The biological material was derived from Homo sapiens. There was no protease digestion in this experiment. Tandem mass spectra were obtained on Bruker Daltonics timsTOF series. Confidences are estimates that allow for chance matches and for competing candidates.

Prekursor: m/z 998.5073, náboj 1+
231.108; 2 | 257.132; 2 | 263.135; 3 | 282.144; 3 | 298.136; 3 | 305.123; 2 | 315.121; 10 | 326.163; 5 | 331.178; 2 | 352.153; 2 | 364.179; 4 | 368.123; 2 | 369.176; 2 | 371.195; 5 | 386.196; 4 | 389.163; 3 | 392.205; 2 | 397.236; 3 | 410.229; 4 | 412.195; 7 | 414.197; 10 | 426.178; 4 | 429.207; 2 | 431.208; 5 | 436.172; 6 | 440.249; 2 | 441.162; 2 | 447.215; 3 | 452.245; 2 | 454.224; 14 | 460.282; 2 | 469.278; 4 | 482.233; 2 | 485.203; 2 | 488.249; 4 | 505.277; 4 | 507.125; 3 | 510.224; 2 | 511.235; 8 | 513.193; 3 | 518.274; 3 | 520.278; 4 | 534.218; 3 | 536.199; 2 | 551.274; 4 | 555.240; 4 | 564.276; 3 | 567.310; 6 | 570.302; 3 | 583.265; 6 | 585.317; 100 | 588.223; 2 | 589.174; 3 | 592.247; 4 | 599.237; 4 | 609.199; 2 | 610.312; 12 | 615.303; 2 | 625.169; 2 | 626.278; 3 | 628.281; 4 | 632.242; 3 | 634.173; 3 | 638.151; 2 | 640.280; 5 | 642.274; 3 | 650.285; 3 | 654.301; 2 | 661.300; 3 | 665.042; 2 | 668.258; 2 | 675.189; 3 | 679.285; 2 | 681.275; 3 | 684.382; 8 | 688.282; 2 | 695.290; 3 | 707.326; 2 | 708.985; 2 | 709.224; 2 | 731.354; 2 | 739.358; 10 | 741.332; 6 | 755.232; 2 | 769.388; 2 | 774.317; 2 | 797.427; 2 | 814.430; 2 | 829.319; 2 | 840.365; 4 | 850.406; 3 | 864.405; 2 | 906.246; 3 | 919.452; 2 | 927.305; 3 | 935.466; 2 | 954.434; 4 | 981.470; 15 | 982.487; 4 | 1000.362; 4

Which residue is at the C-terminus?
Leucine or isoleucine (L/I).

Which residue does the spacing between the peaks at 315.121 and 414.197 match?
The separation is 99.076, consistent with valine (V) at residue mass 99.068.

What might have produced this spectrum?
AENVPVEQI - 99%

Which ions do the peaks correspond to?
488.249 → y4
585.317 → y5
684.382 → y6
315.121 → b3
414.197 → b4
511.235 → b5
610.312 → b6
739.358 → b7
567.310 → y5-H2O
850.406 → b8-NH3
386.196 → a4
981.470 → prec-NH3
326.163 → int(PVE)
410.229 → int(NVPV)
454.224 → int(PVEQ)
982.487 → prec-NH3 iso1

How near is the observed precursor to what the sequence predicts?
A theoretical m/z of 998.5153 puts the error at -8.0 ppm.